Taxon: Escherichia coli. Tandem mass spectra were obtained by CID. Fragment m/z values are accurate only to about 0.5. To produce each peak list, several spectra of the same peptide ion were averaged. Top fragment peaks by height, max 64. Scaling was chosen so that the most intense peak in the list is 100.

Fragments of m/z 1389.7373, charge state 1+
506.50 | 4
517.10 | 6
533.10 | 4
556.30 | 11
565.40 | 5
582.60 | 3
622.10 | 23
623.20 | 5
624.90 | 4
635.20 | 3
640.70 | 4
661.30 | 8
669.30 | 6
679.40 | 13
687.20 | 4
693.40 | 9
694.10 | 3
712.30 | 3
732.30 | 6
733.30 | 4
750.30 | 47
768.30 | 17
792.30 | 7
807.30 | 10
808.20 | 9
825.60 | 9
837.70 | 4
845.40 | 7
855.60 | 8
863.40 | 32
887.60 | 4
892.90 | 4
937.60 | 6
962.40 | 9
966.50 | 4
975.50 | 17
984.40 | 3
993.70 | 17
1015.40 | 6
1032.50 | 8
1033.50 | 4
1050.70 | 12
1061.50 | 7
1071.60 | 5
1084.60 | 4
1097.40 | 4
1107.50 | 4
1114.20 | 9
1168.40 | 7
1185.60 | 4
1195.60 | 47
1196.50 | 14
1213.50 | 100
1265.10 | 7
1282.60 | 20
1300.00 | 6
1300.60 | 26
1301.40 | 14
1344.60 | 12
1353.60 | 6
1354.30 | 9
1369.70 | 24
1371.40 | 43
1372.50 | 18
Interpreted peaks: 1213.50 -> b13, 750.30 -> y9, 1195.60 -> b13-H2O, 863.40 -> y10, 1300.60 -> b14, 622.10 -> y7, 1282.60 -> b14-H2O, 975.50 -> b11-H2O, 993.70 -> b11, 768.30 -> b8, 1196.50 -> b13-H2O iso1, 1301.40 -> b14 iso1, 679.40 -> b7-H2O, 1050.70 -> b12, 807.30 -> b9-H2O, 825.60 -> b9, 693.40 -> y8, 962.40 -> y11, 1032.50 -> b12-H2O, 623.20 -> y7 iso1, 1033.50 -> b12-H2O iso1
Interpretation: TQVVVLGAGPAGYSA
Assignment confidence: 0.99
Other possibilities: none
Bond coverage: 10 of 14; Source protein: Dihydrolipoyl dehydrogenase (lpdA, P0A9P0); Residues the ladder does not order: T1-V4, P10-A11